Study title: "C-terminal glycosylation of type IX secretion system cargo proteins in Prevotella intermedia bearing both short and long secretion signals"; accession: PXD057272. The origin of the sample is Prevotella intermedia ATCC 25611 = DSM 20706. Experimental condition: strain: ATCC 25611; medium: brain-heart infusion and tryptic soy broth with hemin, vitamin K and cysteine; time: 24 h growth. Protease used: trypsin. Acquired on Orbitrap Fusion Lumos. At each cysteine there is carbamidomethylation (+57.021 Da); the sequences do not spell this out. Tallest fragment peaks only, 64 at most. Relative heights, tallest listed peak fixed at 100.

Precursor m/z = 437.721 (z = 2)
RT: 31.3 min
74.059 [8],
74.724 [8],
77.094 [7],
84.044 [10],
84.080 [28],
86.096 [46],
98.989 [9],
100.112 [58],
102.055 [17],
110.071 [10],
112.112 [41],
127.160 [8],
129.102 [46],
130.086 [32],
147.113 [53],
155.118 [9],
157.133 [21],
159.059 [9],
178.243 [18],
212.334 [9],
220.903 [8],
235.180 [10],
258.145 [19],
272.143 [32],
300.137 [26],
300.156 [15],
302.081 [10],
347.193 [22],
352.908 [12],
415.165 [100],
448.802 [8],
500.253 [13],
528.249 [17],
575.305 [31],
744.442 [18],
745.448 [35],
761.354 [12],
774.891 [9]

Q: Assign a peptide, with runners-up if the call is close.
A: [Delta:H(2)C(2)]-ICDLAEK
Estimated confidence: 90%
Competing matches: none

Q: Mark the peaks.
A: b3 at 415.165, y1 at 147.113, y1-H2O at 129.102, imm. L/I at 86.096, a1 at 112.112, a2 at 272.143, y1-NH3 at 130.086, y5 at 575.305, imm. K-NH3 at 84.080, b2 at 300.137, y3 at 347.193, y2-H2O at 258.145, b4 at 528.249, imm. E at 102.055, DLA internal at 300.156, a4 at 500.253, imm. E-H2O at 84.044

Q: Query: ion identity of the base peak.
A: That peak, m/z 415.165, is b3: the first 3 residues (ICD), charge 1+.

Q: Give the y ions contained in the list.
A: y1, y3 and y5.

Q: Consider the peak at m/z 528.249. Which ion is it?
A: What appears at m/z 528.249 is b4, namely the first 4 residues (ICDL), charge 1+.

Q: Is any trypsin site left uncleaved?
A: No missed cleavages.